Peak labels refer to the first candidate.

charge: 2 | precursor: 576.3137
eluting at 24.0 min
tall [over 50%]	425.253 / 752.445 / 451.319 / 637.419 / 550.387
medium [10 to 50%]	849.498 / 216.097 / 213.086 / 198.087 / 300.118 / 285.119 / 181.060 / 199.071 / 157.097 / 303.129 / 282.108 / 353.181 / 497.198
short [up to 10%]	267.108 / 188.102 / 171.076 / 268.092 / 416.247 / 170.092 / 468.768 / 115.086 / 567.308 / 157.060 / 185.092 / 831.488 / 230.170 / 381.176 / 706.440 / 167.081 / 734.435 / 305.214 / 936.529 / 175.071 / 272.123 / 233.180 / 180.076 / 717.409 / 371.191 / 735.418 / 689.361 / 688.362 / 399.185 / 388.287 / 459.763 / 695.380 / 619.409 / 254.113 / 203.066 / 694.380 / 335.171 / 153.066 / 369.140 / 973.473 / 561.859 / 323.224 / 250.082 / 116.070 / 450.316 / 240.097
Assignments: 451.319: y1 +K(tmtpro); 550.387: y2 +V; 637.419: y3 +S; 752.445: y4 +D; 849.498: y5 +P; 425.253: y5++; 936.529: y6 +S; 468.768: y6++; 216.097: b2 +QS; 303.129: b3 +S; 619.409: y3-H2O; 734.435: y4-H2O; 735.418: y4-NH3; 831.488: y5-H2O; 416.247: y5-H2O++; 459.763: y6-H2O++; 198.087: b2-H2O; 199.071: b2-NH3; 285.119: b3-H2O; 497.198: b5-H2O; 188.102: a2; 567.308: p-H2O++; 157.060: int(SS-H2O); 157.097: int(SP-CO); 167.081: int(SP-H2O); 175.071: int(SS); 185.092: int(SP); 203.066: int(DS); 213.086: int(PD); 254.113: int(SSP-H2O); 272.123: int(SSP); 282.108: int(SPD-H2O); 300.118: int(SPD); 399.185: int(PDSV); 305.214: tag ion
Candidates, best first:
1. QSSPDSVK(tmtpro)	high
Modifications: a TMTpro tag on K8 | Calculated mass: 1150.6155 Da | Precursor mass error: -2.3 ppm | Intensity explained: 83% | Bond coverage: 6 of 7 | From protein: Collagen alpha-3(VI) chain (COL6A3, P12111) | Precursor neutral mass: 1150.613 Da | Residues whose order the peaks leave open: Q1-S2

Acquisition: This one is from Homo sapiens. Proteins were cut into peptides with trypsin. Data were collected with HCD fragmentation on Orbitrap Exploris 480.